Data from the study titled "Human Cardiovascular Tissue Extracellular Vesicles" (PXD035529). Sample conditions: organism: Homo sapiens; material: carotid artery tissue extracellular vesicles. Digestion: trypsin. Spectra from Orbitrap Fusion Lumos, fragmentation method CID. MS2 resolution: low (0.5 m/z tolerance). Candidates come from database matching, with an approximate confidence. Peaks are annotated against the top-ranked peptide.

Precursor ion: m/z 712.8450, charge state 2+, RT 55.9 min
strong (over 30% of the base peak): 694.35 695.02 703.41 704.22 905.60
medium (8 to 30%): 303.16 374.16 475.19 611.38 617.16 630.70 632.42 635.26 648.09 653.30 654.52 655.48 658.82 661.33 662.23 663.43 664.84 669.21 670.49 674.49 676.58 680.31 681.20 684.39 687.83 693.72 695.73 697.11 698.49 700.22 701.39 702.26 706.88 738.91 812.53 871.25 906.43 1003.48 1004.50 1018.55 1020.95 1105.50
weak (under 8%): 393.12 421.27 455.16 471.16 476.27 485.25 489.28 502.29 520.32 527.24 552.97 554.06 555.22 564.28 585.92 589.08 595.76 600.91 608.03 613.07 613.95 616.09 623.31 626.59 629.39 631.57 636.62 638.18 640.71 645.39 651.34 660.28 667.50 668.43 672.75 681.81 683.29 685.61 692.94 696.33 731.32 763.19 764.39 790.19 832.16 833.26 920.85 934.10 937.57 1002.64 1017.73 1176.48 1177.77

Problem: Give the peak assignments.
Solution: {"703.41": "precursor-18^2+", "905.60": "y8", "617.16": "b6-18", "475.19": "y5", "1105.50": "y10", "1018.55": "y9", "303.16": "y3", "906.43": "y8 13C", "661.33": "y6", "374.16": "y4", "635.26": "b6", "764.39": "b7", "1176.48": "y11", "520.32": "b5", "502.29": "b5-18", "476.27": "y5 13C"}

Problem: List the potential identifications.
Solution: FTASLDEWTAGAR (99%)

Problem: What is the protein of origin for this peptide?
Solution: Integrin alpha-10 (ITGA10, O75578, Homo sapiens), residues 700 to 712.

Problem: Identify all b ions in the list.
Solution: b5, b6 and b7.